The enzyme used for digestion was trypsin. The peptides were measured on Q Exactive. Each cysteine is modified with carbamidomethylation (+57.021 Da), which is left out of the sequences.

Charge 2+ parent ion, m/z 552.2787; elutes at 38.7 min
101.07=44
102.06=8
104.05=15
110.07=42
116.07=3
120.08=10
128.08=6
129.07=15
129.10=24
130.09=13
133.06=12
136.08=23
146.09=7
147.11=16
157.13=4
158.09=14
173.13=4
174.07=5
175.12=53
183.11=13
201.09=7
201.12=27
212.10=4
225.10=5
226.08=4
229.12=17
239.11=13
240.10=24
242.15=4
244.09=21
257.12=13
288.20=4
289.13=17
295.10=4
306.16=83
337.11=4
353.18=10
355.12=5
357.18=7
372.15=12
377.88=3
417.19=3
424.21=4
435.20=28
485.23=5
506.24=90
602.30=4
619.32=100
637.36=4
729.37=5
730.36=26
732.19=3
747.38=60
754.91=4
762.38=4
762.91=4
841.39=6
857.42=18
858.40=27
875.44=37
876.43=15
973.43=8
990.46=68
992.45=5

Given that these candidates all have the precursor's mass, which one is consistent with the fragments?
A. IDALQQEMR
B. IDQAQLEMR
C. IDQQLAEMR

(C)
The b and y ions that match come to 6 for A, 8 for B and 11 for C.

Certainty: secure
Marked peaks: 101.07 -> immonium Q; 102.06 -> immonium E; 104.05 -> immonium M; 158.09 -> y1-NH3; 175.12 -> y1; 201.09 -> internal AE; 201.12 -> a2; 229.12 -> b2; 242.15 -> internal QL; 244.09 -> internal DQ; 257.12 -> internal QQ; 289.13 -> y2-NH3; 306.16 -> y2; 357.18 -> b3; 372.15 -> internal DQQ; 417.19 -> y3-H2O; 435.20 -> y3; 485.23 -> b4; 506.24 -> y4; 602.30 -> y5-NH3; 619.32 -> y5; 729.37 -> y6-H2O; 730.36 -> y6-NH3; 747.38 -> y6; 857.42 -> y7-H2O; 858.40 -> y7-NH3; 875.44 -> y7; 973.43 -> y8-NH3; 990.46 -> y8